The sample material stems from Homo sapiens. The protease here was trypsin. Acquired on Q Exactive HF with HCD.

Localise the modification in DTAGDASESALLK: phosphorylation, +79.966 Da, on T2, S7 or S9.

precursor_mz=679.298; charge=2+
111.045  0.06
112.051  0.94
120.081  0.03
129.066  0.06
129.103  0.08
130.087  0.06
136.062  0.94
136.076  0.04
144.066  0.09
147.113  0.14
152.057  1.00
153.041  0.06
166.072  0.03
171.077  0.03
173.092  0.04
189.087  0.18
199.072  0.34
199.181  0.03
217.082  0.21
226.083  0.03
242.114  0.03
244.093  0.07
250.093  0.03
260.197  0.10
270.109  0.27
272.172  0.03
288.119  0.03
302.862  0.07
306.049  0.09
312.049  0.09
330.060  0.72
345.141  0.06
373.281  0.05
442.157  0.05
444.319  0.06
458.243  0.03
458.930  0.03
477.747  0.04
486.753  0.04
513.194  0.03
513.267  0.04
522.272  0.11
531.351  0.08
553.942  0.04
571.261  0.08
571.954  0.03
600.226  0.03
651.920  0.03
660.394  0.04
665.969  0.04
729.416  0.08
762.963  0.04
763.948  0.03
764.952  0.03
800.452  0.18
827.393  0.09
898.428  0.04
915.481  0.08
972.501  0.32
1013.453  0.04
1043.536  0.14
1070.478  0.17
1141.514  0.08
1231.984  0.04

DTAGDAS[Phospho]ESALLK, modified at S7. A fit to y5 at 531.351 and y6 at 660.394 is obtained with S7 and not with S9. Judged by b2 at 217.082, y7 at 827.393 and y10 at 1070.478, the fit is to S7 and not to T2.

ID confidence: secure, 99%
Fragment assignments: b2-H2O at 199.07 | y10-H3PO4 at 972.50 | b3-H2O at 270.11 | b2 at 217.08 | y8-H3PO4 at 800.45 | a2 at 189.09 | y10 at 1070.48 | y11-H3PO4 at 1043.54 | y1 at 147.11 | y11-H3PO4(2+) at 522.27 | y2 at 260.20 | y7 at 827.39 | y5 at 531.35 | y9-H3PO4 at 915.48 | y11 at 1141.51 | y11(2+) at 571.26 | y7-H3PO4 at 729.42 | y1-H2O at 129.10 | int. AGD at 244.09 | b4 at 345.14 | y4 at 444.32 | y1-NH3 at 130.09 | y3 at 373.28 | b5-H2O at 442.16 | y8 at 898.43 | y10-H3PO4(2+) at 486.75 | y9 at 1013.45 | y6 at 660.39 | b7-H3PO4 at 600.23 | y9-H3PO4(2+) at 458.24 | b3 at 288.12 | b6-H2O at 513.19